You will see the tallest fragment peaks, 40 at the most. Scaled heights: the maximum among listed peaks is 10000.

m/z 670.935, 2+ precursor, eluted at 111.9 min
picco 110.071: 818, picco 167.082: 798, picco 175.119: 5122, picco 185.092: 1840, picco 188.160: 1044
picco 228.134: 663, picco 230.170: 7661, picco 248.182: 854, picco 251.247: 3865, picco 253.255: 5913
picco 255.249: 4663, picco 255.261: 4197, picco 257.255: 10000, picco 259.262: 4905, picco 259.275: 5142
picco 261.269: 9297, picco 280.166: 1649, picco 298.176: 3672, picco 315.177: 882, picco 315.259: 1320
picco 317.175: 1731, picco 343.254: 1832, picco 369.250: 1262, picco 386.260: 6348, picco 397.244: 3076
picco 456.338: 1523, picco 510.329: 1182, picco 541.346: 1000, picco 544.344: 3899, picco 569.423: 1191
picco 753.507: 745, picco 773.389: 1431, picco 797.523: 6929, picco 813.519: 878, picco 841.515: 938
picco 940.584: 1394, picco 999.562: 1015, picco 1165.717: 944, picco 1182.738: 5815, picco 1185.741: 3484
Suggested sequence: WK(tmt)PSLVILR
Certainty: 98%
Mods: a TMT 6/10/11-plex tag on K2
Cleavages seen: 4 of 8
From protein: Arp2/3 complex 41 kDa subunit (MGAL_10B001412, A0A8B6FA18)
Precursor neutral mass: 1339.855 Da
Peak labels: 175.119: y1, 797.523: y7, 544.344: b2, 841.515: b5, 940.584: b6, 813.519: a5, 230.170: intact tag

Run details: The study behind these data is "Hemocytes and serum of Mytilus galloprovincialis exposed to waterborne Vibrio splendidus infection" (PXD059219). Source organism: Mytilus galloprovincialis. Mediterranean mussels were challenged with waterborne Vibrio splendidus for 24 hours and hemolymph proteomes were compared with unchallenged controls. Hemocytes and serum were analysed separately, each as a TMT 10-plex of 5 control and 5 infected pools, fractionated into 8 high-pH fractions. Recorded for this sample: run type: fraction series; material: hemocytes; tmt mix: 5 control and 5 Vibrio splendidus infected pools; fraction: high pH fraction 8. Cleavage enzyme: trypsin. These spectra were measured on LTQ Orbitrap Elite.